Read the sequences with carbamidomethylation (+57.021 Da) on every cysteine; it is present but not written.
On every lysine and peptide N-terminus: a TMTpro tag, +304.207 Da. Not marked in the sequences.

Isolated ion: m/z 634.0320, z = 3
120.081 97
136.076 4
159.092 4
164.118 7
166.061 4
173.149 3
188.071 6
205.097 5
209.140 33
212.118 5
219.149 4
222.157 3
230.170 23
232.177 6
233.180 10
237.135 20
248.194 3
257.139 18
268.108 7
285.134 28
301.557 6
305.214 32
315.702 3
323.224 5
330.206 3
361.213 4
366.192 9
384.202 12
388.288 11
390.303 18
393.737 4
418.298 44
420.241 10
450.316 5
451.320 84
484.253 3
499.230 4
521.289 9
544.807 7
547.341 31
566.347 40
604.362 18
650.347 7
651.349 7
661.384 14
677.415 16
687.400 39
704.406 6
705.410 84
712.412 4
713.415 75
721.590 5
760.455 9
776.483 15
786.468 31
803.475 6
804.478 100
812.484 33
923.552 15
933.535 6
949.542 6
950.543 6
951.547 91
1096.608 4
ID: IEGTVFHVFDK
Reliability: almost certain
Mods: only the fixed ones
Theoretical neutral mass: 1899.0751 Da
Error: -0.5 ppm
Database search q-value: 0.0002
Protein's organism: Rattus norvegicus
Order not shown by the fragments: none
Peak annotations: {"imm F": 120.081, "int HV-CO": 209.140, "int HV": 237.135, "int FH-CO": 257.139, "int FH": 285.134, "cleaved tag": 305.214, "int VFH": 384.202, "a1": 390.303, "b1": 418.298, "y1": 451.320, "int HVFD": 499.230, "b7^2": 544.807, "b2": 547.341, "y2": 566.347, "b3": 604.362, "a4": 677.415, "b4-H2O": 687.400, "b4": 705.410, "y3": 713.415, "a5": 776.483, "b5-H2O": 786.468, "b5": 804.478, "y4": 812.484, "a6": 923.552, "b6-H2O": 933.535, "y5": 949.542, "precursor^2": 950.543, "b6": 951.547, "y6": 1096.608}

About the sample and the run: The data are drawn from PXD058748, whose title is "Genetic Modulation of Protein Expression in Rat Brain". Source species: Rattus norvegicus. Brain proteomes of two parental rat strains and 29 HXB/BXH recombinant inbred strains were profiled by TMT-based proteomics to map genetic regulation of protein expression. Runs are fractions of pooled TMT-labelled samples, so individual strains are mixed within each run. Conditions of this sample: material: whole brain. Enzyme: trypsin. MS instrument: Orbitrap Fusion | fragmentation: HCD.